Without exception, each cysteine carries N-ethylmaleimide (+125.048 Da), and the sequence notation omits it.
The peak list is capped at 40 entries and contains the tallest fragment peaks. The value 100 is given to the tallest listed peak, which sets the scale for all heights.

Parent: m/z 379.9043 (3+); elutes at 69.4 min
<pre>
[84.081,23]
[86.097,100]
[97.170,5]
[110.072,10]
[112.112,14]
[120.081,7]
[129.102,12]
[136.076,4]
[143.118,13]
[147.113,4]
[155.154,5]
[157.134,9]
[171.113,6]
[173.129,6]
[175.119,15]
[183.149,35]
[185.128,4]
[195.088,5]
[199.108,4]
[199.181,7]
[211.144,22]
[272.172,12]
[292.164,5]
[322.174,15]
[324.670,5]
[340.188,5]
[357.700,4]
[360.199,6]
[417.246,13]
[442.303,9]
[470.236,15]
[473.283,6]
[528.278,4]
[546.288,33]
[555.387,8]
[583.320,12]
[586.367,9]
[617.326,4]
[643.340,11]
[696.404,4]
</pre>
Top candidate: KSILLLGHEK
Posterior probability: 0.90
Calculated monoisotopic mass: 1136.6917 Da
Error: -0.6 ppm
Matched intensity: 42%
Cleavages seen: 4 of 9
From protein: LP02352p (Dmel\CG18596, Q9VD22)
Protein positions: 1082-1091
Species: Drosophila melanogaster
Neutral mass: 1136.691 Da
Peak identities:
86.097  L/I immonium
84.081  K-NH3 immonium
470.236  y4+
583.320  y5+
129.102  y1-H2O+
110.072  H immonium
442.303  b4+
555.387  b5+
292.164  y5++
199.108  b2-NH3+
696.404  y6+
147.113  y1+

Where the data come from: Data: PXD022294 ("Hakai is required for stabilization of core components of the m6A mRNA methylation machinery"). Sample species: Drosophila melanogaster. Cleaved with trypsin. The measurements used Q Exactive Plus as the mass spectrometer and HCD for fragmentation.